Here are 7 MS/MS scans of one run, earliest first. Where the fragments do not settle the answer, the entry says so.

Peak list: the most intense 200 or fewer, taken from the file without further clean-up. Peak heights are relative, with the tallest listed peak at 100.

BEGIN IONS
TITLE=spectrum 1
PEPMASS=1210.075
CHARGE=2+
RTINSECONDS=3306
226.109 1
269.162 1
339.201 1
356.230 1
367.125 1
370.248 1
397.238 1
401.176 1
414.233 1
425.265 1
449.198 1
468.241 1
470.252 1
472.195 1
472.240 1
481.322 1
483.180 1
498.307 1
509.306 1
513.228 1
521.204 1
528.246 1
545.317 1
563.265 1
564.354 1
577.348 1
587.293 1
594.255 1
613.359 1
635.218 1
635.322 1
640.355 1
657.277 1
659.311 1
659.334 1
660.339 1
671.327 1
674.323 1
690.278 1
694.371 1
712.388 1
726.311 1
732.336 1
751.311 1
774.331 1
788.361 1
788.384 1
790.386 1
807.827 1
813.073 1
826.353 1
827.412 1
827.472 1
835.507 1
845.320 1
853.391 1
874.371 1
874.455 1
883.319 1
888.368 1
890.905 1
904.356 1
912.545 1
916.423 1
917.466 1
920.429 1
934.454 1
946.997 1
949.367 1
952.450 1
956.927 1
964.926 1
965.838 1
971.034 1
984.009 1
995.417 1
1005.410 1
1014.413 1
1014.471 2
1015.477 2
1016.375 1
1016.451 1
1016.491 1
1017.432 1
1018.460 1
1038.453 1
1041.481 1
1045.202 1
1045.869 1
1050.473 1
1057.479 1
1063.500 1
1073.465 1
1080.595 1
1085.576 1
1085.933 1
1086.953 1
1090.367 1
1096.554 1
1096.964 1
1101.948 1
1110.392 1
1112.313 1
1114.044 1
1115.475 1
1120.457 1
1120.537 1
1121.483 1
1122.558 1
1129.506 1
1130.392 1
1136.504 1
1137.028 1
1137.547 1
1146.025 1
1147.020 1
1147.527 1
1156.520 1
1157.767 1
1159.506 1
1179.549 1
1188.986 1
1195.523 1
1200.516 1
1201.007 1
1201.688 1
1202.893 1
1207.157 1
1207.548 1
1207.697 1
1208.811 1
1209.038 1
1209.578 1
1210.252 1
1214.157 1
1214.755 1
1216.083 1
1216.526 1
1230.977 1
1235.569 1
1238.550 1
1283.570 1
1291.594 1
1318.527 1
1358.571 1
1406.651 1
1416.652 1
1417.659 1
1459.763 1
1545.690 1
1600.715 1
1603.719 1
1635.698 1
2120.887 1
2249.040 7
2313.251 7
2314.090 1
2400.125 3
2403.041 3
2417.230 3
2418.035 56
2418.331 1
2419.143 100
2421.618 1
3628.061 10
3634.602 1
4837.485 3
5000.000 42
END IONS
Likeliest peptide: AVPQLMPHESTVDPEEPMHFK [60%]
Interpreted peaks: 659.334 y5 | 788.384 y6 | 1014.471 y8 | 1129.506 y9 | 1416.652 y12 | 1545.690 y13 | 2249.040 y19 | 509.306 b5 | 640.355 b6 | 874.455 b8 | 1063.500 b19²⁺ | 1137.028 b20²⁺ | 587.293 b11-H2O²⁺ | 920.429 b17-H2O²⁺ | 2419.143 prec | 660.339 y5 isotope | 1015.477 y8 isotope | 1417.659 y12 isotope

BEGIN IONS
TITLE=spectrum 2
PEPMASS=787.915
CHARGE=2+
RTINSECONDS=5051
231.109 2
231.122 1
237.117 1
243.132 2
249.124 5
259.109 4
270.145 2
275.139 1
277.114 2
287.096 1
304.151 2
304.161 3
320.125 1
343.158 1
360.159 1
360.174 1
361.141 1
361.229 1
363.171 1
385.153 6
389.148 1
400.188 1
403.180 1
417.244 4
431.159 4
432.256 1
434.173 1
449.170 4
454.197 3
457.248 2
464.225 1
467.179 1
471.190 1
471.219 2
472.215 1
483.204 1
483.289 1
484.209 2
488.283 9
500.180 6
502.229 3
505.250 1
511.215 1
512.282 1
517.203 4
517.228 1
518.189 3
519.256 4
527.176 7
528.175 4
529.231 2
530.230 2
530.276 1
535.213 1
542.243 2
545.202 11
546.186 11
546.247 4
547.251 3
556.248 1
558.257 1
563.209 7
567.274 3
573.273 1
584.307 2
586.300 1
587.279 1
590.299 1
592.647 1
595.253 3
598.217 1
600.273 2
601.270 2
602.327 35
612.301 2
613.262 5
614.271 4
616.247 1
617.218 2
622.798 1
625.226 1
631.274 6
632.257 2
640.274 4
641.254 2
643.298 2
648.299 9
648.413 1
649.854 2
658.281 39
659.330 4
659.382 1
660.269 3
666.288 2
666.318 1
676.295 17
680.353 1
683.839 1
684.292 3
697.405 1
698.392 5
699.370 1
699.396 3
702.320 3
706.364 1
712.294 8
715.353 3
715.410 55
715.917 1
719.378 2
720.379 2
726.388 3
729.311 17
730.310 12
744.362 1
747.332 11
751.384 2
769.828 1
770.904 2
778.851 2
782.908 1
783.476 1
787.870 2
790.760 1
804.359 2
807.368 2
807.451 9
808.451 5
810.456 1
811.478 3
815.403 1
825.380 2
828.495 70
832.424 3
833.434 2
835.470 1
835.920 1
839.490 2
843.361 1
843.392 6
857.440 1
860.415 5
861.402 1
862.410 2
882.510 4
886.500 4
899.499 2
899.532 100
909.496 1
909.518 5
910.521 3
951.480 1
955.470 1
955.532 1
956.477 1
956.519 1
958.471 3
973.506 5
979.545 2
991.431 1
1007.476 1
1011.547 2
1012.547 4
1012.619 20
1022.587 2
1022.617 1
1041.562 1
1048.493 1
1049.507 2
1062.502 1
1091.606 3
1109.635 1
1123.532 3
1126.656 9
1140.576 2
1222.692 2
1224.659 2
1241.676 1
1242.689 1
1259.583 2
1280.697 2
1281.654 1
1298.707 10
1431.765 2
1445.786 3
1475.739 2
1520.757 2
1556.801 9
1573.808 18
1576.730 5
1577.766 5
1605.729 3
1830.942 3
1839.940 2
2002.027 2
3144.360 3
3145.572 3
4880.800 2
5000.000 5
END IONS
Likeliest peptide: EFGDNLALLNALER [99%]
Theoretical neutral mass: 1573.8100 Da; Bonds covered: 12 of 13
Interpreted peaks: 304.161 y2 | 417.244 y3 | 488.283 y4 | 602.327 y5 | 715.410 y6 | 828.495 y7 | 899.532 y8 | 1012.619 y9 | 1126.656 y10 | 1241.676 y11 | 1298.707 y12 | 649.854 y12²⁺ | 1445.786 y13 | 277.114 b2 | 449.170 b4 | 563.209 b5 | 676.295 b6 | 747.332 b7 | 860.415 b8 | 973.506 b9 | 584.307 y5-H2O | 697.405 y6-H2O | 698.392 y6-NH3 | 811.478 y7-NH3 | 882.510 y8-NH3 | 1109.635 y10-NH3 | 1224.659 y11-NH3 | 1280.697 y12-H2O | 259.109 b2-H2O | 431.159 b4-H2O | 545.202 b5-H2O | 546.186 b5-NH3 | 658.281 b6-H2O | 729.311 b7-H2O | 843.392 b8-NH3 | 1140.576 b11-H2O | 249.124 a2 | 535.213 a5 | 648.299 a6 | 832.424 a8 | 243.132 int LE | 287.096 int GDN | 320.125 int FGD | 699.396 y6-NH3 isotope | 730.310 b7-H2O isotope | 833.434 a8 isotope | 1242.689 y11 isotope

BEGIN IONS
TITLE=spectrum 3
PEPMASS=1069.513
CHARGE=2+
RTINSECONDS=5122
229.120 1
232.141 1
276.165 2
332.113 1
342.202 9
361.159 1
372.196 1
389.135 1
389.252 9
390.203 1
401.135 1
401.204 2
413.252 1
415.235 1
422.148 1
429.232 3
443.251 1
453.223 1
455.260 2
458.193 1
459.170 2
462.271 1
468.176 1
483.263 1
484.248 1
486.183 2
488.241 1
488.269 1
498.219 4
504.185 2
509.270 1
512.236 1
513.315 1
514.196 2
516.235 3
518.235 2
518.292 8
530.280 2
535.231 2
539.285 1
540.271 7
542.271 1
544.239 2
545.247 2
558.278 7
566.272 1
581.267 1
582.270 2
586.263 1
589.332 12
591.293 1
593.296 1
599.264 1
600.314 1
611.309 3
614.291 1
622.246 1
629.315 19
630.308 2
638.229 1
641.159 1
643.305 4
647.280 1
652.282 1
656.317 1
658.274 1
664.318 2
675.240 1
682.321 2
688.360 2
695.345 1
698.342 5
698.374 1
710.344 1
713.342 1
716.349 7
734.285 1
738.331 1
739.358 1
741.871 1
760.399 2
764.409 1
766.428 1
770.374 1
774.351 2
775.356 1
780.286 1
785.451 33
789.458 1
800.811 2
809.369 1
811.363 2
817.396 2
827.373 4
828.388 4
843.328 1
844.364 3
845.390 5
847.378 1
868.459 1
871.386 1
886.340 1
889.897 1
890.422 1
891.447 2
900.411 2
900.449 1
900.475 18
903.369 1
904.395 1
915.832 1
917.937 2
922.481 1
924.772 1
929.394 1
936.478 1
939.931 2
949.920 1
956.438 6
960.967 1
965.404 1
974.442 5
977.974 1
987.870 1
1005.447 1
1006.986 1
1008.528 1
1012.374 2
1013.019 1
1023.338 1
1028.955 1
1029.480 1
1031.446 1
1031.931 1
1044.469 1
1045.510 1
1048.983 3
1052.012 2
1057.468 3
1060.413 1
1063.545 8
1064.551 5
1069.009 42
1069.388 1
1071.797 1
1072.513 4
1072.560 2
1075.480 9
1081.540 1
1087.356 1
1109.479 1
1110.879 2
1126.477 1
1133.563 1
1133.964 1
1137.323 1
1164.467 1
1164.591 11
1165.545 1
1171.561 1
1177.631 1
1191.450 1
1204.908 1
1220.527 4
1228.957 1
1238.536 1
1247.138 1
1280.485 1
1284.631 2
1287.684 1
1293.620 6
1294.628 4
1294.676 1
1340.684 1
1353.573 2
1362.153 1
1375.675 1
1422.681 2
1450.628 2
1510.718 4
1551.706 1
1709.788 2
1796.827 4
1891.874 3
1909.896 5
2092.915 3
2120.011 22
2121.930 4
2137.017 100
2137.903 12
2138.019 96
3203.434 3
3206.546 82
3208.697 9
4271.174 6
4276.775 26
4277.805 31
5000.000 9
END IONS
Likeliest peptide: DILSEASEETYDPVAELTR [99%]
Theoretical neutral mass: 2137.0063 Da; Bonds covered: 16 of 18
Interpreted peaks: 276.165 y2 | 389.252 y3 | 518.292 y4 | 589.332 y5 | 785.451 y7 | 900.475 y8 | 1063.545 y9 | 1164.591 y10 | 1293.620 y11 | 1422.681 y12 | 1709.788 y15 | 1796.827 y16 | 1909.896 y17 | 229.120 b2 | 342.202 b3 | 429.232 b4 | 558.278 b5 | 629.315 b6 | 716.349 b7 | 845.390 b8 | 974.442 b9 | 1075.480 b10 | 1238.536 b11 | 1353.573 b12 | 1450.628 b13 | 889.897 y16-H2O²⁺ | 1891.874 y17-H2O | 540.271 b5-H2O | 611.309 b6-H2O | 698.342 b7-H2O | 827.373 b8-H2O | 956.438 b9-H2O | 1057.468 b10-H2O | 1220.527 b11-H2O | 530.280 a5 | 817.396 a8 | 2138.019 prec | 401.204 int LSEA | 443.251 int ILSE | 1064.551 y9 isotope | 1294.628 y11 isotope

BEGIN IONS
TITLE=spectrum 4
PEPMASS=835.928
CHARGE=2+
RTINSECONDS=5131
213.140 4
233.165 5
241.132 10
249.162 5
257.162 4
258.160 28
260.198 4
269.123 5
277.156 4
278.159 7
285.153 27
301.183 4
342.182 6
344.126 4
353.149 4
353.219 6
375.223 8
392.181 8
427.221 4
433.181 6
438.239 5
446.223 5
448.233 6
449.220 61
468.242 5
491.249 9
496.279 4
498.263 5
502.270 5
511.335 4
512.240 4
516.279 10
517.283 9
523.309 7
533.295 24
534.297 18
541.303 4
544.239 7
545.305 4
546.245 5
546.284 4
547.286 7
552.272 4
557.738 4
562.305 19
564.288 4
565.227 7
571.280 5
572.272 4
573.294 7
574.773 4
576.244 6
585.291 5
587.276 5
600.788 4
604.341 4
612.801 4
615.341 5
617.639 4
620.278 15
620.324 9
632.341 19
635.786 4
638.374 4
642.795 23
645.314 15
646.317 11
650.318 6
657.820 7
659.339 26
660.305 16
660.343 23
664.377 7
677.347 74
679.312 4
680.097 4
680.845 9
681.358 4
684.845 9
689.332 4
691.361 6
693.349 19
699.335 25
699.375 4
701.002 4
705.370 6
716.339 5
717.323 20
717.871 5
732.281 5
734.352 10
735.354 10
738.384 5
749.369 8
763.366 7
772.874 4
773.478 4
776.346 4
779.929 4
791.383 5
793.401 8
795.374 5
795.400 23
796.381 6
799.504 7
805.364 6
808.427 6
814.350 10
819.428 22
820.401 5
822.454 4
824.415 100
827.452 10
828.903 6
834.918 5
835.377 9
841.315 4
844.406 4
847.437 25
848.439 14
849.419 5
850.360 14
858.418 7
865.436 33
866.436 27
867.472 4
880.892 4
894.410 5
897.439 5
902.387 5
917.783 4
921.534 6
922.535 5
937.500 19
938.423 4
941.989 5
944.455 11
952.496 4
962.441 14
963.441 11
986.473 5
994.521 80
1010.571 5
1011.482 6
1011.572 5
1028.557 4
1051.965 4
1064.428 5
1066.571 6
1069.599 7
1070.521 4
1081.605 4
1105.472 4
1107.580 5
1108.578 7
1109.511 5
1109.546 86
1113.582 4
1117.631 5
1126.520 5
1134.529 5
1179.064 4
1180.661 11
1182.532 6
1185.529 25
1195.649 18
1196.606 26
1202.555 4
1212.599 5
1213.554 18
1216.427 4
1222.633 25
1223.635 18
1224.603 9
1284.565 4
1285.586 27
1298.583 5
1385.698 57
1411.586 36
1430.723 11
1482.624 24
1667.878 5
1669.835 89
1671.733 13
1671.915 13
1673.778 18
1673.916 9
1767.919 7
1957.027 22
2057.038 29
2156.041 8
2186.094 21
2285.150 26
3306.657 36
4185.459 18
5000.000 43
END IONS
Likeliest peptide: WVYLDGIFGSSADIK [99%]
Theoretical neutral mass: 1669.8352 Da; Bonds covered: 10 of 14
Interpreted peaks: 260.198 y2 | 375.223 y3 | 533.295 y5 | 620.324 y6 | 677.347 y7 | 824.415 y8 | 937.500 y9 | 1109.546 y11 | 1222.633 y12 | 1385.698 y13 | 693.349 y13²⁺ | 449.220 b3 | 562.305 b4 | 734.352 b6 | 847.437 b7 | 659.339 y7-H2O | 684.845 y13-NH3²⁺ | 716.339 b6-H2O | 258.160 a2 | 392.181 int YLD | 491.249 int VYLD | 660.343 y7-H2O isotope | 848.439 b7 isotope | 1223.635 y12 isotope

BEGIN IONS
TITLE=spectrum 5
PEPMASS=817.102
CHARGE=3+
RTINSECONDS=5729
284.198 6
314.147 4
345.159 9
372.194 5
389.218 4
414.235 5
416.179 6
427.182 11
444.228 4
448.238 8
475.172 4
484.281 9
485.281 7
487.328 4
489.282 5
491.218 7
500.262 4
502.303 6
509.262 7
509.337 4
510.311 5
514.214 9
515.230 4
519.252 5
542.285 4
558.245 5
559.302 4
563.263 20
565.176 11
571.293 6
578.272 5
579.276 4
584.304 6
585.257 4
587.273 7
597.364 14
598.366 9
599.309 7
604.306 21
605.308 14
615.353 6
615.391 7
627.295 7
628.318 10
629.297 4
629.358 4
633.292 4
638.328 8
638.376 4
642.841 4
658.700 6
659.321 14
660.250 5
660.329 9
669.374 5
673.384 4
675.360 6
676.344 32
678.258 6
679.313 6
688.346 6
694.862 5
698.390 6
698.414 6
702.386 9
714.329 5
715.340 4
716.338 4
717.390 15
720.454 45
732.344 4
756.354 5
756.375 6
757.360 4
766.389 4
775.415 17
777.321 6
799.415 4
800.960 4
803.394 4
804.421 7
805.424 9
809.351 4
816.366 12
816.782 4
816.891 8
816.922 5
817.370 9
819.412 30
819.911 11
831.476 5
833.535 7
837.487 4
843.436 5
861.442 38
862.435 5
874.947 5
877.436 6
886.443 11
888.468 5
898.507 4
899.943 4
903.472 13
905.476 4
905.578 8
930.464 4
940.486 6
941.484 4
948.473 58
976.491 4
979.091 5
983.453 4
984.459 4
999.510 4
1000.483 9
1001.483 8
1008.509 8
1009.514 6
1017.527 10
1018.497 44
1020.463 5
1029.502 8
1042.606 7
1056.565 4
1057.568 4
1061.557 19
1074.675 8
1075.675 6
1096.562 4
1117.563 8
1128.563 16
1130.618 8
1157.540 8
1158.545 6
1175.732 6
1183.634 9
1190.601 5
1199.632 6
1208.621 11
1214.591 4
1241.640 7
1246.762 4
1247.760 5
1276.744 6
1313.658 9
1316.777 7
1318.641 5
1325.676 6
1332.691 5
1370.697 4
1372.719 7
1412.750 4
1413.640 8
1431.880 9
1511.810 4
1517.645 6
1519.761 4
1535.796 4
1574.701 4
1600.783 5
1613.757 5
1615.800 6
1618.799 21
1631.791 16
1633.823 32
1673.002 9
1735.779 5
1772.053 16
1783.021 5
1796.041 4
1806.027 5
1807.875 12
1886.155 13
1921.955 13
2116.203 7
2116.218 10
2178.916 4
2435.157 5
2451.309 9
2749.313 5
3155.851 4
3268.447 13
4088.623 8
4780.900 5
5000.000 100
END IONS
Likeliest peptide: ADM[+15.9949]C[+57.0215]ALVNQALATGLAIPIHVVR [90%]
Theoretical neutral mass: 2448.2981 Da; Bonds covered: 11 of 22
Interpreted peaks: 510.311 y4 | 720.454 y6 | 833.535 y7 | 509.337 y9²⁺ | 1074.675 y10 | 1175.732 y11 | 1246.762 y12 | 1673.002 y16 | 1772.053 y17 | 2116.203 y20 | 565.176 b5 | 678.258 b6 | 777.321 b7 | 660.250 b6-H2O | 1921.955 b19-H2O | 1075.675 y10 isotope | 1247.760 y12 isotope
Likely co-fragmented peptide: QIFLLTDGEISNVDQVLDLC[+57.0215]R (3+, m/z 816.75): 389.218 b3 | 502.303 b4 | 563.263 y4 | 615.391 b5 | 676.344 y5 | 775.415 y6 | 903.472 y7 | 1017.527 b9 | 1018.497 y8 | 1117.563 y9 | 1318.641 y11

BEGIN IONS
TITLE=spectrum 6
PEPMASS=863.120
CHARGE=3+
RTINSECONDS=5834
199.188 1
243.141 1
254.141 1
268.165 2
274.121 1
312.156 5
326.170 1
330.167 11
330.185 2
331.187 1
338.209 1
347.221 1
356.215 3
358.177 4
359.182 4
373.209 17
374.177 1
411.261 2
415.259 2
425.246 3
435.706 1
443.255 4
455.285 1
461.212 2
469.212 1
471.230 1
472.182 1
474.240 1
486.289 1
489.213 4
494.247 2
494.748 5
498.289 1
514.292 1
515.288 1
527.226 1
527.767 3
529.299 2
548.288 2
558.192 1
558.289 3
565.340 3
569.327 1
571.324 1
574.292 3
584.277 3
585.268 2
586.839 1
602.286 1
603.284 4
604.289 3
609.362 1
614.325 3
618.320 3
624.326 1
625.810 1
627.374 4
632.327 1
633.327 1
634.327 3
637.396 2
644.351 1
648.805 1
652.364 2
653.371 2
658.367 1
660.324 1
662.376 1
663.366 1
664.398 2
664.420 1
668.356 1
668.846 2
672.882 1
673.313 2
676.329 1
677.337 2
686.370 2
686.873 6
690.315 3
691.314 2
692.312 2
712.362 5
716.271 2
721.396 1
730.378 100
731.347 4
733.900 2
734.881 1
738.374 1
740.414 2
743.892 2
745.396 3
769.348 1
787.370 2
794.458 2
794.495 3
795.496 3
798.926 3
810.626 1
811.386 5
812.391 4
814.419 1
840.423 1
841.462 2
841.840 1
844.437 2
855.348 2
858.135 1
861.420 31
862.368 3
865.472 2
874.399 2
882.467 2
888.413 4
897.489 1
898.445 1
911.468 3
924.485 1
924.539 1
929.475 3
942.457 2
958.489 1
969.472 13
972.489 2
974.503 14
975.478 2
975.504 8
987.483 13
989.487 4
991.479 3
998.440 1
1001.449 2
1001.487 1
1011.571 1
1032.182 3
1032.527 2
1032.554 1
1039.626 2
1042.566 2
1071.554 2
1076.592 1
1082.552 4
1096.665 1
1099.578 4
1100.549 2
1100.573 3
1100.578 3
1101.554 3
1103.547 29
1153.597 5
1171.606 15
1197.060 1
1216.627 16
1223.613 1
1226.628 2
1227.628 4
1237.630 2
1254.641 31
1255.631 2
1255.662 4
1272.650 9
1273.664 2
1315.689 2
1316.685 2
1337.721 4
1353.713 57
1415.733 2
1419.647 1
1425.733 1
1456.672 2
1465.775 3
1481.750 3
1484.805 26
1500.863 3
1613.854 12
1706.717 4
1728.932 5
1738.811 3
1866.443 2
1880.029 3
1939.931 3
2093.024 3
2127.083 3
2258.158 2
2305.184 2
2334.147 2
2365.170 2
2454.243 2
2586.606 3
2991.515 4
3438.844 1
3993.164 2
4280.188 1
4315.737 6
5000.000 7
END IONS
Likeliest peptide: LSEIC[+57.0215]SPTVLATVLEIMPPYPEK [99%]
Theoretical neutral mass: 2586.3325 Da; Bonds covered: 17 of 22
Interpreted peaks: 373.209 y3 | 633.327 y5 | 730.378 y6 | 861.420 y7 | 974.503 y8 | 1103.547 y9 | 1216.627 y10 | 1315.689 y11 | 1237.630 y22²⁺ | 330.167 b3 | 443.255 b4 | 603.284 b5 | 690.315 b6 | 787.370 b7 | 888.413 b8 | 987.483 b9 | 1171.606 b11 | 1272.650 b12 | 1484.805 b14 | 1613.854 b15 | 712.362 y6-H2O | 841.462 y15-H2O²⁺ | 1880.029 y17-H2O | 2127.083 y19-H2O | 312.156 b3-H2O | 425.246 b4-H2O | 585.268 b5-H2O | 769.348 b7-H2O | 969.472 b9-H2O | 1082.552 b10-H2O | 1153.597 b11-H2O | 1254.641 b12-H2O | 1353.713 b13-H2O | 415.259 a4 | 274.121 int IC[+57.0215] | 358.177 int PPY | 374.177 int EIM | 411.261 int PTVL | 455.285 int VLEI | 471.230 int EIMP | 584.277 int PPYPE | 604.289 b5 isotope | 691.314 b6 isotope | 692.312 b6 2nd isotope | 975.504 y8 isotope | 1273.664 b12 isotope | 1316.685 y11 isotope

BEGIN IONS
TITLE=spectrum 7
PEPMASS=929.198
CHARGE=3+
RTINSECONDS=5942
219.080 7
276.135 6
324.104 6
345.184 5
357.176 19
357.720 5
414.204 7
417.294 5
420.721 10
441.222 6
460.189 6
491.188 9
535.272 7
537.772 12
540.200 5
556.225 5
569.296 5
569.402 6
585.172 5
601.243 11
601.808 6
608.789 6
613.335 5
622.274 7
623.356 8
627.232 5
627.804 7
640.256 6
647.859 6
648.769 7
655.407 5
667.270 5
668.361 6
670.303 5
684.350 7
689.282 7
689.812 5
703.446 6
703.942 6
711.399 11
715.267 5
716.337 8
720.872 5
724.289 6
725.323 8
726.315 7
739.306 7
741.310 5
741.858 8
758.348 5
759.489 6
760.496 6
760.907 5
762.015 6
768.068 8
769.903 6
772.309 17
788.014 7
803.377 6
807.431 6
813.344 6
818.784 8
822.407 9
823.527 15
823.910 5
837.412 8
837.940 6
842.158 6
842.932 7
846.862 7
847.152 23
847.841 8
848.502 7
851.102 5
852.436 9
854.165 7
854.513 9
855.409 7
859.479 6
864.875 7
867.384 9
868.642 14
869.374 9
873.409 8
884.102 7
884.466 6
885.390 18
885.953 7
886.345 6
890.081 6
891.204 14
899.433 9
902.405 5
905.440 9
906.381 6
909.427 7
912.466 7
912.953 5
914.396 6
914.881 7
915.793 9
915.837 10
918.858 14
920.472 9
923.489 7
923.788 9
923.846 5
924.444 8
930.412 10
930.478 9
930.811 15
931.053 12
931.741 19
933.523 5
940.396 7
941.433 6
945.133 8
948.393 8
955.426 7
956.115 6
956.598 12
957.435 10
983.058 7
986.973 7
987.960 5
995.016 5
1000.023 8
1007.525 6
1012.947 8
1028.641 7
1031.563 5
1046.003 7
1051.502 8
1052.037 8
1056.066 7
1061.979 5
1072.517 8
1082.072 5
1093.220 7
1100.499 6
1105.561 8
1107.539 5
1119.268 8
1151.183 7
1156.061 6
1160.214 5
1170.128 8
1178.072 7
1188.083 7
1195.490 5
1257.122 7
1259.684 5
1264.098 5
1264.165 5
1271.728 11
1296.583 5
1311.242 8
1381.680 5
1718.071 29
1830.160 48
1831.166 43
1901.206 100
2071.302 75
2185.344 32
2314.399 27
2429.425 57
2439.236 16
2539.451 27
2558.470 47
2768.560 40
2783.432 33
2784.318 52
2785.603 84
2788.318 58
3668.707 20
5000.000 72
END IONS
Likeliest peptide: DIQDENGIALAQIRPALPLLDLLGVK [90%]
Theoretical neutral mass: 2784.5749 Da; Bonds covered: 10 of 25
Interpreted peaks: 759.489 y14²⁺ | 823.527 y15²⁺ | 1830.160 y17 | 1901.206 y18 | 2071.302 y20 | 2185.344 y21 | 2314.399 y22 | 2429.425 y23 | 357.176 b3 | 601.243 b5 | 772.309 b7 | 885.390 b8 | 1381.680 b13 | 2539.451 y24-H2O | 867.384 b8-H2O | 1051.502 b10-H2O | 1311.242 b25-H2O²⁺ | 1831.166 y17 isotope

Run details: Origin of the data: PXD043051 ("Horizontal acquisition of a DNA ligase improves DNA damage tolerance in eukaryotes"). The sample was sourced from Adineta vaga. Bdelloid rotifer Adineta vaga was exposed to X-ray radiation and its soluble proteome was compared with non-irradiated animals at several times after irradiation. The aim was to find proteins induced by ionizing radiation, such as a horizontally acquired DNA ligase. Conditions of this sample: material: whole animal soluble protein extract. Protein cleavage by trypsin. Acquired on timsTOF Pro.